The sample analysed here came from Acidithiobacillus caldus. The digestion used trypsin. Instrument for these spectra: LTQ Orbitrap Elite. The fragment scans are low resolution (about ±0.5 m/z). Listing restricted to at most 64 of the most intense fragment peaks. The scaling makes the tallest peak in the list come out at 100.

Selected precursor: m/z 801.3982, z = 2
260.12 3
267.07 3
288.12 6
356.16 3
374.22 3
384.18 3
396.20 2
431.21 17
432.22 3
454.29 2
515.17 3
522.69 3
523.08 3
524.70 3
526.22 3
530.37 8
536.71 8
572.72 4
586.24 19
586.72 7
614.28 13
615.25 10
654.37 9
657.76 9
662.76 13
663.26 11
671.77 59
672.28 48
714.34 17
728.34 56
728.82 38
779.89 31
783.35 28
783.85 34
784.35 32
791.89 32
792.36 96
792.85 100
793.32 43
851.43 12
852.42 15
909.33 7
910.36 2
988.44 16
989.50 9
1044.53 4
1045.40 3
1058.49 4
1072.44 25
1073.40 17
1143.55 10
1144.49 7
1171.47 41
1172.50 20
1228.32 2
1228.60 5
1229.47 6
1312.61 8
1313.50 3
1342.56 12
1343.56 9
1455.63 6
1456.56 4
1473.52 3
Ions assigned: 260.12 = y2 +LK, 374.22 = y3 +N, 431.21 = y4 +G, 530.37 = y5 +V, 851.43 = y8 +TGY, 988.44 = y9 +H, 572.72 = y10++ +R, 654.37 = y11++ +Y, 614.28 = b4, 852.42 = b6 +HT, 909.33 = b7 +G, 1072.44 = b8 +Y, 536.71 = b8++, 1171.47 = b9 +V, 1228.60 = b10 +G, 1342.56 = b11 +N, 671.77 = b11++, 1455.63 = b12 +L, 728.34 = b12++, 356.16 = y3-H2O, 267.07 = a2, 586.24 = a4, 1044.53 = a8, 1143.55 = a9, 792.36 = prec-H2O++, 432.22 = y4 iso1, 910.36 = b7 iso1, 989.50 = y9 iso1, 1073.40 = b8 iso1, 1172.50 = b9 iso1, 1343.56 = b11 iso1, 1456.56 = b12 iso1
ID: MYYRHTGYVGNLK (secure, 99%)
Molecular formula: C73H108N20O19S
Precursor mass error: -0.1 ppm
Matched intensity: 50%
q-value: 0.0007
Protein: Large ribosomal subunit protein uL13 (rplM, A0A1E7YR85)
Taxon: Acidithiobacillus caldus
Residues whose order the peaks leave open: M1-Y2